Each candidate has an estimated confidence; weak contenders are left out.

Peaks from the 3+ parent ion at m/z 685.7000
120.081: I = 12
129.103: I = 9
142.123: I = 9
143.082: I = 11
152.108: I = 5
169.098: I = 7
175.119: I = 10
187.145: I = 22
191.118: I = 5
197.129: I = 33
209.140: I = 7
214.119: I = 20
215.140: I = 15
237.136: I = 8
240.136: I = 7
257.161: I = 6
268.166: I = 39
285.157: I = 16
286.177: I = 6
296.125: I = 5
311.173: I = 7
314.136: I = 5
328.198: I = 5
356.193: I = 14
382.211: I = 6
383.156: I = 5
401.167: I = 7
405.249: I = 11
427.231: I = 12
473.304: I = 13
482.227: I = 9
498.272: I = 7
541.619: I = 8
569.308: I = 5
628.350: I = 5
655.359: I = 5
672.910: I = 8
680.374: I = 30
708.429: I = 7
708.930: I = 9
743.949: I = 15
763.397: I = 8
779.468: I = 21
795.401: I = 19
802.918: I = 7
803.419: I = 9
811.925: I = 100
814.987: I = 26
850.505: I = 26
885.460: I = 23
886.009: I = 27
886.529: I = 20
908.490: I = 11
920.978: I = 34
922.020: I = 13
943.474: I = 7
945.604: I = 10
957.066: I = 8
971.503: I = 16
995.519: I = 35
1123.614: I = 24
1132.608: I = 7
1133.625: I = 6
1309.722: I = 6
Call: AAAAAAAAAAAAEEKREEKVR
Certainty: 90%
Formula: C85H147N29O30
Calculated monoisotopic mass: 2054.0869 Da
Fragment matches:
| m/z | ion |
|---|---|
| 143.082 | b2 |
| 175.119 | y1 |
| 214.119 | b3 |
| 257.161 | y2-NH3 |
| 285.157 | b4 |
| 328.198 | a5 |
| 356.193 | b5 |
| 427.231 | b6 |
| 498.272 | b7 |
| 569.308 | b8 |

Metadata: The material is from Homo sapiens. Dissociation method: HCD.